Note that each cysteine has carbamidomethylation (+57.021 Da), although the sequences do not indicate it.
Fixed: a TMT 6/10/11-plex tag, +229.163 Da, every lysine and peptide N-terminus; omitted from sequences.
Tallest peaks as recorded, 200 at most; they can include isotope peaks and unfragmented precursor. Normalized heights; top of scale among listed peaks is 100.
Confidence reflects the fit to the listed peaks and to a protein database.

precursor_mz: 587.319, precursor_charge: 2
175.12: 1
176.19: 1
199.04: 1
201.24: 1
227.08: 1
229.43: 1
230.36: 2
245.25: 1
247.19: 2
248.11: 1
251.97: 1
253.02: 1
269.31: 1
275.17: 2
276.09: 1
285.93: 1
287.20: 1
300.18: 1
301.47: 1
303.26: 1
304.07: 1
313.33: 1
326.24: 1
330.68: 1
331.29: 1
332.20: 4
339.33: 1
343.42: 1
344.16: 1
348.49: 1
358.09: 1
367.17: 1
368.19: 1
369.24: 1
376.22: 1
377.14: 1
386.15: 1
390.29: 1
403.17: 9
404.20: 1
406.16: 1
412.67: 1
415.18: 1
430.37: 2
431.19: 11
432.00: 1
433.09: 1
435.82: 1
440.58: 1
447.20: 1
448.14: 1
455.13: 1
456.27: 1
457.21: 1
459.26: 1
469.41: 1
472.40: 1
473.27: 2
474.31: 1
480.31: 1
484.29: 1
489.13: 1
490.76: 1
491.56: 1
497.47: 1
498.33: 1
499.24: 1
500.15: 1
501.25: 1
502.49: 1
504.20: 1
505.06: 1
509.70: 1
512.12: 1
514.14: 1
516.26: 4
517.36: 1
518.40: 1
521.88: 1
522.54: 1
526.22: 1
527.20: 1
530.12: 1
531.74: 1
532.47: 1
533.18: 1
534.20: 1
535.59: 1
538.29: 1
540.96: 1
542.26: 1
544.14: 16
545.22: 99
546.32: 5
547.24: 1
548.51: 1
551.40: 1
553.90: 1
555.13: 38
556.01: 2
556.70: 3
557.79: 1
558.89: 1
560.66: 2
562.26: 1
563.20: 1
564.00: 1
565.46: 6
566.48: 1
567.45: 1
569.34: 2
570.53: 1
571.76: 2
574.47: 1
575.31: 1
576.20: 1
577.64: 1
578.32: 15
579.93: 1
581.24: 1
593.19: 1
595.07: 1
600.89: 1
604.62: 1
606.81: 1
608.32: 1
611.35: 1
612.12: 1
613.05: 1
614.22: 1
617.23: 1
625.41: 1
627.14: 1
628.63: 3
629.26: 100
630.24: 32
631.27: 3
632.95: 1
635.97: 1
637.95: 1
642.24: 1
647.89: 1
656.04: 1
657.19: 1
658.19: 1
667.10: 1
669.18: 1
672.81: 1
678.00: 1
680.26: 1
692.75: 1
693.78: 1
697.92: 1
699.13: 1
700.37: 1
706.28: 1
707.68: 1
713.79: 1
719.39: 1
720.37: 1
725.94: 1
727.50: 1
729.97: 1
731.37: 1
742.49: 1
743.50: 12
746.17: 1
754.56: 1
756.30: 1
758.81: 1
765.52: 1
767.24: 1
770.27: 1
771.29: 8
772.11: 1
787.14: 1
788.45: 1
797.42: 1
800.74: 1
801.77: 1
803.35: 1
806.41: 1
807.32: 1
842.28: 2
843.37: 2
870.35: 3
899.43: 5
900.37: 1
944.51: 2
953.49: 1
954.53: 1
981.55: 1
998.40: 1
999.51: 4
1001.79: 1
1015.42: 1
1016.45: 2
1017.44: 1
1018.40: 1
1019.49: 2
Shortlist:
  TVDPEVER	near certain
Formula: C47[13C]4H85N12[15N]O18
Matched intensity: 58%
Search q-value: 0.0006
From protein: Uncharacterized protein (PAPYR_6897, A0ABQ8UGV2)
Species: Paratrimastix pyriformis
Residues the ladder does not order: P4-E5
Peak annotations:
629.26 y5
545.22 b3
630.24 y5 iso1
578.32 precursor-H2O^2+
403.17 y3
771.29 b5
546.32 b3 iso1
999.51 b7
870.35 b6
843.37 y7
430.37 b2
404.20 y3 iso1
772.11 b5 iso1

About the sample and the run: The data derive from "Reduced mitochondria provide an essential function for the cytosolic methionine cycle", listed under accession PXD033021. The sample derives from Paratrimastix pyriformis. Sample details: material: cells; tmt channels: differential centrifugation subcellular fractions (LOPIT). enzyme=trypsin. Instrument: Orbitrap Fusion, CID. Fragment tolerance: 0.5 m/z.